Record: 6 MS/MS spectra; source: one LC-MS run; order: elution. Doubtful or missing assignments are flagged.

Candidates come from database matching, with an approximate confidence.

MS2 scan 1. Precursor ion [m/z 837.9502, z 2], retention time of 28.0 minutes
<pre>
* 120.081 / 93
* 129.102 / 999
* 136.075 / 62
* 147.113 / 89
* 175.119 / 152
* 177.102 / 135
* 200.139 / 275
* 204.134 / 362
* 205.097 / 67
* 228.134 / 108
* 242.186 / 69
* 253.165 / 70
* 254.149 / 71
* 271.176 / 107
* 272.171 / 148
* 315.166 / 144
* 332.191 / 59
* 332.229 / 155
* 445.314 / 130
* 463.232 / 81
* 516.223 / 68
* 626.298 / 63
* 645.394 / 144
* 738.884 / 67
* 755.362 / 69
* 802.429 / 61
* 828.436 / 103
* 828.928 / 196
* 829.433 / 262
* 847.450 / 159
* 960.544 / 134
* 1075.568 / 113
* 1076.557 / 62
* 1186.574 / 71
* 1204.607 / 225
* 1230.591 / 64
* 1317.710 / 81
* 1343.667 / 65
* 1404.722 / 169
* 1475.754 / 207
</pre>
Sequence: no reliable match

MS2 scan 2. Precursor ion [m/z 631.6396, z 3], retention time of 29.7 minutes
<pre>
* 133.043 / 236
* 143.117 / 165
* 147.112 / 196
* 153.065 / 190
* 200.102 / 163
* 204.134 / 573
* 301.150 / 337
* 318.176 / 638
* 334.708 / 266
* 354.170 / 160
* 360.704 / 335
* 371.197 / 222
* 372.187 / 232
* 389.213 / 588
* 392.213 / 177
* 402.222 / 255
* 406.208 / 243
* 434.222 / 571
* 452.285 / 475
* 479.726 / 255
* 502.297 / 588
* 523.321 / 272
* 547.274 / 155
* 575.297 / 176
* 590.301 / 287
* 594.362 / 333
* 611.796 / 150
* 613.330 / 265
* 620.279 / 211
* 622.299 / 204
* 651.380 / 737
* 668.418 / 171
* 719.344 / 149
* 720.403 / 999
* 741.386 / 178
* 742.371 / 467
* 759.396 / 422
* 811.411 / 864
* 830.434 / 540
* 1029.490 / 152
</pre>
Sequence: no reliable match

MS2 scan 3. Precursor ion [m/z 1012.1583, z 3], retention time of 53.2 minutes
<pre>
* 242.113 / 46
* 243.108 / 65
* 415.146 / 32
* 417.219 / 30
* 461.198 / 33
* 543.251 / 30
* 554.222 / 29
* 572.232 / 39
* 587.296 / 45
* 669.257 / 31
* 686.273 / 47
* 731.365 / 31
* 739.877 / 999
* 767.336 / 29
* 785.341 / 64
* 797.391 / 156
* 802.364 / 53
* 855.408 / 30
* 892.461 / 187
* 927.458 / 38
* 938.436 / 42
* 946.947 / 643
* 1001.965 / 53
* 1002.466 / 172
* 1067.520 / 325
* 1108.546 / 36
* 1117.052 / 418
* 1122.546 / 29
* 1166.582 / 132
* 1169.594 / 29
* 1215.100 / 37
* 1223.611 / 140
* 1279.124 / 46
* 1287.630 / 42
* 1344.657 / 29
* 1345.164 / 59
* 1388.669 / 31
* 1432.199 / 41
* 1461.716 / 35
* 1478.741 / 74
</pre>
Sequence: not identified

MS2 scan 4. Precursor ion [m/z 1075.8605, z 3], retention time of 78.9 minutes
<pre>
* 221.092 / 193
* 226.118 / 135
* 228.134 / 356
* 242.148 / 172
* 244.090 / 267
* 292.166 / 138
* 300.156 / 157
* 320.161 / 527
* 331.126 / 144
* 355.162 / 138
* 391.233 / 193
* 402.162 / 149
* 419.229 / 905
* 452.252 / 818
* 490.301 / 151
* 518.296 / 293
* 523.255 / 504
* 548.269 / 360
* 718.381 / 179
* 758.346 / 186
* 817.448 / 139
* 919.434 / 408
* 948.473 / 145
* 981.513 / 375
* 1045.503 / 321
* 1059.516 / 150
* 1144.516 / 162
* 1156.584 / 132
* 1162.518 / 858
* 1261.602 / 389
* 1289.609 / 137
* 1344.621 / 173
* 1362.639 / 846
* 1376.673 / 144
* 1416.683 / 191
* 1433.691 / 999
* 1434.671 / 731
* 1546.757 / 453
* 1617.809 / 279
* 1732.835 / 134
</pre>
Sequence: unassigned

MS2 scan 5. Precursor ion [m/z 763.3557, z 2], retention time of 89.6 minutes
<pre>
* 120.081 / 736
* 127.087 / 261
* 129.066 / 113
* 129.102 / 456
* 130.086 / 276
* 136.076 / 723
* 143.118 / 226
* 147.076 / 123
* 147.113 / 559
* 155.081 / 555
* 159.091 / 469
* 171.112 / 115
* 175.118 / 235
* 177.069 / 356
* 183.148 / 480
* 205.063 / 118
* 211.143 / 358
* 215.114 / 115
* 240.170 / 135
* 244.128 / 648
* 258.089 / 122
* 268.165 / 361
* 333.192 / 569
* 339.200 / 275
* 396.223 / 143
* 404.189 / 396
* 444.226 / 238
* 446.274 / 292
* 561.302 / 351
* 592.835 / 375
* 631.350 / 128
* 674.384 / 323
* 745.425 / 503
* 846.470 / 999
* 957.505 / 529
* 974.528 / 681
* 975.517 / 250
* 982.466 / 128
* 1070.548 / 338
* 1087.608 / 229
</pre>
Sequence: no confident match

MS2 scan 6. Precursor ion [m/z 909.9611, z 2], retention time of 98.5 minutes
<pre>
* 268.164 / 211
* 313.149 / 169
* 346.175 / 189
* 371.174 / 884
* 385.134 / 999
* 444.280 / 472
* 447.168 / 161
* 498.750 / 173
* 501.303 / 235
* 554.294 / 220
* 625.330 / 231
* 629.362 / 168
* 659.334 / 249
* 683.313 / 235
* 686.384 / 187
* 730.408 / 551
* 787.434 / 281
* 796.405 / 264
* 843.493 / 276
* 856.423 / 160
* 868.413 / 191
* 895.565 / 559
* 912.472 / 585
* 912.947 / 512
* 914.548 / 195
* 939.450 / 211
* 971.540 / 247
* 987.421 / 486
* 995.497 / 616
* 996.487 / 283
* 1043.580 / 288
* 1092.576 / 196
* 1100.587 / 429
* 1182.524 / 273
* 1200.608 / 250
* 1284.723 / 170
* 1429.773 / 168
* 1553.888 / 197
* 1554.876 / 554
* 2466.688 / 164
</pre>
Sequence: no peptide assigned

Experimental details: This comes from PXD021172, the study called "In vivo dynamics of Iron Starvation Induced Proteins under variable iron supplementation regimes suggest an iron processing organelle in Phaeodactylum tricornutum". The specimen is from Phaeodactylum tricornutum. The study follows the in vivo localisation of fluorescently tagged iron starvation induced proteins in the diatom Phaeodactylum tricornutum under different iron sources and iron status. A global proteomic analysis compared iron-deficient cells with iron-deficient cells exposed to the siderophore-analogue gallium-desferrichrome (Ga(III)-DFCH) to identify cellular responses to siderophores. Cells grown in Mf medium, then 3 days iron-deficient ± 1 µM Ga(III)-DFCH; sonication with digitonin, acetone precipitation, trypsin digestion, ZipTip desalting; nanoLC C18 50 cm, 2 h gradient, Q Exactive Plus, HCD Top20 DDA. Conditions of this sample: material: cells. Digestion of the proteins employed trypsin. Note that the instrument was Q Exactive Plus.